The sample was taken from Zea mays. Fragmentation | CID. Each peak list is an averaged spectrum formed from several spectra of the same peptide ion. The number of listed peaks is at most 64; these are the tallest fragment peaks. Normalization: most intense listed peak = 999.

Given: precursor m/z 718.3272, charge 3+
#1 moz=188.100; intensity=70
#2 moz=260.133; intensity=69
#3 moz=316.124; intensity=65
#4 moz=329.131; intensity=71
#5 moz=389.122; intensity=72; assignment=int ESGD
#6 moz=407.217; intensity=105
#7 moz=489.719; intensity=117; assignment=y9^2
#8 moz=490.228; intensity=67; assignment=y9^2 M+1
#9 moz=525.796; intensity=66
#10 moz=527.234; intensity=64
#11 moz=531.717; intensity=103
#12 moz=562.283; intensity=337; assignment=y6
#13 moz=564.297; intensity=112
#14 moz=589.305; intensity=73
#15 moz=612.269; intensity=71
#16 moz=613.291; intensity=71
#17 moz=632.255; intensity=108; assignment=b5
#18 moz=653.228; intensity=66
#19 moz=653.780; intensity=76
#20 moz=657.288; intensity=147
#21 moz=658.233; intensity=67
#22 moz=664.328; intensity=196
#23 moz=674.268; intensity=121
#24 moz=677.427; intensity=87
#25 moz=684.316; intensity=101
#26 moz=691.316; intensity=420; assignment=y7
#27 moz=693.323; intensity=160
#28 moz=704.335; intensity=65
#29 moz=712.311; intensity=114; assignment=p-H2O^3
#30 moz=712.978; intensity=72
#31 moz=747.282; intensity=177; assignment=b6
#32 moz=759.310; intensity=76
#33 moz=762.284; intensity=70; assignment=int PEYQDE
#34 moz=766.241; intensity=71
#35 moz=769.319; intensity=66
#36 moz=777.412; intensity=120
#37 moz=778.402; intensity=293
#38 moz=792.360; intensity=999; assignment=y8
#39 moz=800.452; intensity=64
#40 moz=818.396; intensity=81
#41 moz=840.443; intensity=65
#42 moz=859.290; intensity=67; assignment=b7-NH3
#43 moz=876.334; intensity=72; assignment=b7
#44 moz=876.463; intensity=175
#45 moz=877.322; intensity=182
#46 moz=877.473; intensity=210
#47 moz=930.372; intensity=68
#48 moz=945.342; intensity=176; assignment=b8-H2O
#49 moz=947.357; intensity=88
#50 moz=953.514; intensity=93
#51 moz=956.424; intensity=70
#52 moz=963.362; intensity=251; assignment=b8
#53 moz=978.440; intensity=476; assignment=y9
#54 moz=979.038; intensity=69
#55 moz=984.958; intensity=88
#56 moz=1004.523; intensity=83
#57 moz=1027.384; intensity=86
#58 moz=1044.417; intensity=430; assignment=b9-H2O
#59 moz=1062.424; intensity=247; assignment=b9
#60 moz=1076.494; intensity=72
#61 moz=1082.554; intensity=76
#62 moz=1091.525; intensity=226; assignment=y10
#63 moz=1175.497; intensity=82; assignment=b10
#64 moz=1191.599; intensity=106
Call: NPEYQDESVLWTESGDVGK - secure, 98%
Modified residues: none
Formula: C93H137N23O36
Theoretical neutral mass: 2151.9597 Da
Share of listed intensity explained: 51%
Backbone bonds with an ion: 9 of 18
Residues whose order the peaks leave open: N1-Q5, S14-K19